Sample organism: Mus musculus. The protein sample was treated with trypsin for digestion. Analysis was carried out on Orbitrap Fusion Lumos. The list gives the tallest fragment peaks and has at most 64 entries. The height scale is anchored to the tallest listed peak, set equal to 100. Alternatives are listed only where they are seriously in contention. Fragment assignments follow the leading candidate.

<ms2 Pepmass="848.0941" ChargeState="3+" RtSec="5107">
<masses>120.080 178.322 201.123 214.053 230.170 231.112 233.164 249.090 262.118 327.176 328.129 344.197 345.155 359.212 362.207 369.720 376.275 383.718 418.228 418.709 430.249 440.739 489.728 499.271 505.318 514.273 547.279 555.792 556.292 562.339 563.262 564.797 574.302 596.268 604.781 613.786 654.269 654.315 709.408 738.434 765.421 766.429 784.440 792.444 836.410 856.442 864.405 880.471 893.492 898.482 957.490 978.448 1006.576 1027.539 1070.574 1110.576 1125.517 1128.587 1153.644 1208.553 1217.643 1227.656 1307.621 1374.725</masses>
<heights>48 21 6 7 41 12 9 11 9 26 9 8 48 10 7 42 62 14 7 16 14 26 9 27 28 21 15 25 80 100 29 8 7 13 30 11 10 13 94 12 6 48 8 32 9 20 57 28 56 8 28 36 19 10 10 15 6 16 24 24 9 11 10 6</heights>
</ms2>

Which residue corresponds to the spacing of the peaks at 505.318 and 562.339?
The match is glycine (G): gap 57.021, residue mass 57.021.

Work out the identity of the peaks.
376.275 y1; 505.318 y2; 562.339 y3; 709.408 y4; 856.442 y5; 957.490 y6; 1070.574 y7; 1217.643 y8; 359.212 b1; 430.249 b2; 654.269 b4; 864.405 b6; 978.448 b7; 1125.517 b8; 792.444 y5-CH4SO; 893.492 y6-CH4SO; 1006.576 y7-CH4SO; 1153.644 y8-CH4SO; 499.271 b3-H3PO4; 556.292 b4-H3PO4; 766.429 b6-H3PO4; 880.471 b7-H3PO4; 1027.539 b8-H3PO4; 1128.587 b9-H3PO4; 1208.553 b9-H2O; 1227.656 b10-H3PO4; 1307.621 b10-H2O; 1374.725 b11-H3PO4; 836.410 a6; 201.123 internal TV; 249.090 internal TM(+15.99); 262.118 internal NF; 344.197 internal FLT-H2O; 362.207 internal FLT; 120.080 imm F; 230.170 intact tag

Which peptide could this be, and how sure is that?
(+229.16)-EAS(+79.97)GPINFTVFLTM(+15.99)FGEK(+229.16)
P(correct): 0.99

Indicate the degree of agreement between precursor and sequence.
Since the calculated m/z is 848.0950, the error works out to -1.1 ppm.

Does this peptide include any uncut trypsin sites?
Missed cleavages: none.

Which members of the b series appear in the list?
b1, b2, b4, b6, b7 and b8.